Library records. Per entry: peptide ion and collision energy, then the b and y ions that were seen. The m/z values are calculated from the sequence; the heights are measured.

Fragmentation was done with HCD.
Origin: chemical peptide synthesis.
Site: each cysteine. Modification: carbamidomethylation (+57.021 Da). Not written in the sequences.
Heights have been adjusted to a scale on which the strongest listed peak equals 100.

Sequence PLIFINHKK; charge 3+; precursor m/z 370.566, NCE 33
211.144: I = 100 [b2]
786.462: I = 62 [y6]
324.228: I = 46 [b3]
526.310: I = 39 [y4]
412.267: I = 33 [y3]
639.394: I = 33 [y5]
275.208: I = 28 [y2]
147.113: I = 19 [y1]
393.735: I = 19 [y6(2+)]
471.297: I = 12 [b4]
450.277: I = 6 [y7(2+)]
899.546: I = 6 [y7]
206.637: I = 5 [y3(2+)]
320.200: I = 4 [y5(2+)]
418.245: I = 2 [b7(2+)]
263.658: I = 1 [y4(2+)]

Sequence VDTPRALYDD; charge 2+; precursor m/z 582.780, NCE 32
249.072: I = 100 [y2]
215.103: I = 98 [b2]
849.410: I = 93 [y7]
950.458: I = 72 [y8]
134.045: I = 57 [y1]
753.425: I = 56 [b7]
916.489: I = 55 [b8]
1065.485: I = 52 [y9]
1031.516: I = 24 [b9]
316.150: I = 16 [b3]
412.135: I = 16 [y3]
640.341: I = 13 [b6]
569.304: I = 8 [b5]
752.357: I = 6 [y6]
425.209: I = 4 [y7(2+)]
475.733: I = 3 [y8(2+)]
320.674: I = 2 [b6(2+)]
377.216: I = 2 [b7(2+)]

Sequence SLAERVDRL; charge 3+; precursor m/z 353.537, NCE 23
429.743: I = 100 [y7(2+)]
486.285: I = 12 [y8(2+)]
201.123: I = 4 [b2]
394.225: I = 4 [y6(2+)]
329.703: I = 1 [y5(2+)]

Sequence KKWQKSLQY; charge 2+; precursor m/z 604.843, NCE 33
952.489: I = 100 [y7]
514.306: I = 91 [b8(2+)]
257.197: I = 61 [b2]
638.351: I = 56 [y5]
899.546: I = 54 [b7]
540.795: I = 42 [y8(2+)]
1080.584: I = 42 [y8]
310.140: I = 37 [y2]
571.335: I = 37 [b4]
699.430: I = 37 [b5]
450.277: I = 33 [b7(2+)]
182.081: I = 32 [y1]
766.409: I = 26 [y6]
443.277: I = 23 [b3]
786.462: I = 12 [b6]
1027.605: I = 12 [b8]
423.224: I = 9 [y3]
393.735: I = 5 [b6(2+)]
350.219: I = 4 [b5(2+)]
476.748: I = 4 [y7(2+)]

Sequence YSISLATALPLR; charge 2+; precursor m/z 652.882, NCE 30
741.462: I = 100 [y7]
941.578: I = 76 [y9]
670.425: I = 60 [y6]
854.546: I = 34 [y8]
385.256: I = 29 [y3]
251.103: I = 26 [b2]
569.377: I = 23 [y5]
498.340: I = 15 [y4]
1054.662: I = 14 [y10]
451.219: I = 10 [b4]
1141.694: I = 8 [y11]
175.119: I = 5 [y1]
364.187: I = 3 [b3]

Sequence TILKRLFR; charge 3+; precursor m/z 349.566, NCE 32
416.779: I = 100 [y6(2+)]
473.321: I = 21 [y7(2+)]
360.237: I = 16 [y5(2+)]
175.119: I = 12 [y1]
435.271: I = 7 [y3]
296.190: I = 4 [y4(2+)]
322.187: I = 3 [y2]
215.139: I = 2 [b2]
591.373: I = 1 [y4]

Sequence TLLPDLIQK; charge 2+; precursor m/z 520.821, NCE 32
713.419: I = 100 [y6]
215.139: I = 81 [b2]
826.503: I = 36 [y7]
357.213: I = 23 [y6(2+)]
275.171: I = 12 [y2]
501.340: I = 11 [y4]
413.755: I = 7 [y7(2+)]
616.366: I = 7 [y5]
328.223: I = 6 [b3]
388.255: I = 6 [y3]
147.113: I = 2 [y1]

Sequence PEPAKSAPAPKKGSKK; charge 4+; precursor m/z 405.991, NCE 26
465.621: I = 100 [y14(3+)]
470.801: I = 61 [y9(2+)]
227.103: I = 40 [b2]
549.835: I = 29 [y11(2+)]
314.203: I = 23 [y9(3+)]
147.113: I = 16 [y1]
341.182: I = 15 [b7(2+)]
419.261: I = 11 [y4]
492.284: I = 11 [b15(3+)]
386.756: I = 10 [y7(2+)]
395.193: I = 10 [b4]
506.319: I = 10 [y10(2+)]
274.182: I = 8 [y5(2+)]
508.635: I = 8 [y15(3+)]
547.356: I = 7 [y5]
772.504: I = 7 [y7]
613.883: I = 6 [y12(2+)]
262.147: I = 5 [b5(2+)]
422.274: I = 5 [y8(2+)]
425.227: I = 5 [b9(2+)]
523.287: I = 5 [b5]
305.663: I = 4 [b6(2+)]
324.155: I = 4 [b3]
337.882: I = 3 [y10(3+)]
649.401: I = 3 [y13(2+)]
275.208: I = 2 [y2]
409.591: I = 2 [y12(3+)]
681.357: I = 2 [b7]

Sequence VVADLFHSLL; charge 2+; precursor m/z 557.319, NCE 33
915.493: I = 100 [y8]
199.144: I = 98 [b2]
469.277: I = 59 [y4]
844.456: I = 23 [y7]
616.345: I = 19 [y5]
1014.562: I = 17 [y9]
729.429: I = 15 [y6]
132.102: I = 11 [y1]
270.181: I = 6 [b3]
869.452: I = 6 [b8]
385.208: I = 5 [b4]
245.186: I = 2 [y2]
391.713: I = 2 [b7(2+)]
435.229: I = 2 [b8(2+)]
782.420: I = 2 [b7]
982.536: I = 2 [b9]
332.218: I = 1 [y3]
498.292: I = 1 [b5]

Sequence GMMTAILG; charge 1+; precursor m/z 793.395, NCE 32
492.194: I = 100 [b5]
605.279: I = 55 [b6]
421.157: I = 27 [b4]
320.110: I = 20 [b3]
189.069: I = 19 [b2]
189.123: I = 19 [y2]
718.363: I = 5 [b7]
302.207: I = 4 [y3]

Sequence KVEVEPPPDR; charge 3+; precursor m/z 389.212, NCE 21
291.156: I = 100 [y5(2+)]
585.324: I = 78 [b5]
387.199: I = 74 [y3]
484.251: I = 74 [y4]
581.304: I = 60 [y5]
456.282: I = 45 [b4]
682.377: I = 21 [b6]
242.629: I = 18 [y4(2+)]
175.119: I = 10 [y1]
357.213: I = 7 [b3]
293.166: I = 5 [b5(2+)]
341.692: I = 4 [b6(2+)]
228.171: I = 2 [b2]
290.146: I = 2 [y2]

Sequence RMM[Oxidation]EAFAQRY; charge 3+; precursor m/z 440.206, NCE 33
564.227: I = 100 [b4]
537.278: I = 91 [y4]
684.346: I = 86 [y5]
435.184: I = 42 [b3]
466.241: I = 39 [y3]
182.081: I = 38 [y1]
635.264: I = 38 [b5]
288.149: I = 20 [b2]
218.096: I = 13 [b3(2+)]
338.182: I = 13 [y2]
282.617: I = 9 [b4(2+)]
782.332: I = 8 [b6]
755.383: I = 7 [y6]
342.677: I = 2 [y5(2+)]

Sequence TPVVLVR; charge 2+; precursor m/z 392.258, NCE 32
486.340: I = 100 [y4]
585.408: I = 76 [y5]
175.119: I = 40 [y1]
387.271: I = 33 [y3]
341.734: I = 23 [y6(2+)]
682.461: I = 19 [y6]
199.108: I = 15 [b2]
274.187: I = 8 [y2]
298.176: I = 7 [b3]
397.245: I = 1 [b4]